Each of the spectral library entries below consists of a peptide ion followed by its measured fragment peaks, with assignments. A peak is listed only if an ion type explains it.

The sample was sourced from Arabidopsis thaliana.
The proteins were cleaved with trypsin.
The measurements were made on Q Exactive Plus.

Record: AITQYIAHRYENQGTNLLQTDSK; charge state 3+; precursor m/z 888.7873
129.103	999	y1-H2O
147.112	208	y1
157.132	652	a2
185.128	366	b2
230.112	237	TQ internal
234.144	448	y2
286.174	131	b3
349.174	116	y3
393.178	117	TQY internal
450.218	239	y4
577.300	137	b5
578.276	168	y5
691.365	111	y6
827.408	133	y21+++
952.449	145	y16++
987.496	118	b17++
987.991	267	y17++
1044.539	235	y18++
1126.073	187	y19++
1240.632	143	y21++
Probability: 99%